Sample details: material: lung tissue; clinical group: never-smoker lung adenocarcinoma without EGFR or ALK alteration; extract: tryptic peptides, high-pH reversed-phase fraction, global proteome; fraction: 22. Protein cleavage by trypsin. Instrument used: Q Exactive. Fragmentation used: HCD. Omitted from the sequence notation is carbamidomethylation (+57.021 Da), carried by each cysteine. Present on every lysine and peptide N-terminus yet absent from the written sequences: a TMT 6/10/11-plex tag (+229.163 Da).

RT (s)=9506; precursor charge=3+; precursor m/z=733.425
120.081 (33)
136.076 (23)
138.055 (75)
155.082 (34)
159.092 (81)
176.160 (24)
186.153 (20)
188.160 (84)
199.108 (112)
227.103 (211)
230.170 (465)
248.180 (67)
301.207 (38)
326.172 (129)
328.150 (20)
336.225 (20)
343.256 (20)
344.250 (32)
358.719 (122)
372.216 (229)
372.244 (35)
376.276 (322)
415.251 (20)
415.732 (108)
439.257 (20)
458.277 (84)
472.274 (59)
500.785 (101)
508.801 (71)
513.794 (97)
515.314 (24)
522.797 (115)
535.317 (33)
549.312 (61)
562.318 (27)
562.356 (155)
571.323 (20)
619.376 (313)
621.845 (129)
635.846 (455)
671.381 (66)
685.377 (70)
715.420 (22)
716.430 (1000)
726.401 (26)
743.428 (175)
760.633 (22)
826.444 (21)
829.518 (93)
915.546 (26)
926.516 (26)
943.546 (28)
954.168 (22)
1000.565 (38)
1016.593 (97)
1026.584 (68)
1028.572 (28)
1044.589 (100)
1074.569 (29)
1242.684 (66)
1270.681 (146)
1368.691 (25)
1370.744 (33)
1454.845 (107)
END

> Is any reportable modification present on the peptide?
No, none.

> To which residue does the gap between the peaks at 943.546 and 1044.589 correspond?
A residue mass of 101.048, that of threonine (T), matches the observed gap of 101.043.

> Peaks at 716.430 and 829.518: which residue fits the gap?
A residue mass of 113.084, that of leucine or isoleucine (L/I), matches the observed gap of 113.088.

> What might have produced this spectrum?
RELDSITPEVLPGWK 0.99

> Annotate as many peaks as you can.
155.082: int. PG | 159.092: immonium W | 199.108: int. TP | 227.103: int. PE | 230.170: whole tag | 326.172: int. PEV | 328.150: int. TPE | 358.719: y4^2 | 372.216: b4^2 | 376.276: y1 | 415.732: b5^2 | 439.257: int. PEVL | 472.274: b6^2 | 513.794: b7-H2O^2 | 515.314: b2 | 522.797: b7^2 | 562.318: b8-H2O^2 | 562.356: y2 | 571.323: b8^2 | 619.376: y3 | 635.846: b9^2 | 685.377: b10^2 | 716.430: y4 | 726.401: b4-NH3 | 743.428: b4 | 829.518: y5 | 915.546: a6 | 926.516: b6-NH3 | 943.546: b6 | 1016.593: a7 | 1026.584: b7-H2O | 1044.589: b7 | 1242.684: a9 | 1270.681: b9